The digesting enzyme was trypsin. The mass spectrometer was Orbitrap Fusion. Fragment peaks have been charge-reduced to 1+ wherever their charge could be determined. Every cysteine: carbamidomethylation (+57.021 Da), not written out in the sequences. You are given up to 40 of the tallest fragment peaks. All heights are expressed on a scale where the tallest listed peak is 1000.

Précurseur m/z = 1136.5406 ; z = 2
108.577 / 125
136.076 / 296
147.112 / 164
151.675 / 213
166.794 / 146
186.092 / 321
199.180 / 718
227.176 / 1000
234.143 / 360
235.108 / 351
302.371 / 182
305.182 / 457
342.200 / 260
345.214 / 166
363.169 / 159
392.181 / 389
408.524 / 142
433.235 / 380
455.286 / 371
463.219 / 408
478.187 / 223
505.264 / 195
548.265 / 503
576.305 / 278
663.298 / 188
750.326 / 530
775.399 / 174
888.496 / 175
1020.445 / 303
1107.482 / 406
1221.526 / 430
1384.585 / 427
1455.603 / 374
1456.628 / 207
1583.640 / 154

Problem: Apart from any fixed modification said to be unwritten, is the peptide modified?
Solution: No, nothing to report.

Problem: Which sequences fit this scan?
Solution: LLLDYAQAYNSGNVSDDQASK [high, 99%]

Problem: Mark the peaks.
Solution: 227.176 -> b2 | 199.180 -> a2 | 750.326 -> y7 | 548.265 -> y5 | 305.182 -> y3 | 1221.526 -> y12 | 1384.585 -> y13 | 463.219 -> internal LDYA | 1107.482 -> y11 | 392.181 -> internal LDY | 433.235 -> y4 | 455.286 -> b4 | 234.143 -> y2 | 235.108 -> internal YA | 1020.445 -> y10 | 136.076 -> imm. Y | 342.200 -> internal LLD | 505.264 -> internal LLDY | 663.298 -> y6 | 888.496 -> b8 | 147.112 -> y1

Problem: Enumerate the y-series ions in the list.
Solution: y1, y2, y3, y4, y5, y6, y7, y10, y11, y12 and y13.

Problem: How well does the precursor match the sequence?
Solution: +0.5 ppm, based on a calculated m/z of 1136.5400.

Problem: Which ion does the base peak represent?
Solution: That peak, m/z 227.176, is b2: the first 2 residues (LL), charge 1+.

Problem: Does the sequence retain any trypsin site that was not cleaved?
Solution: Zero.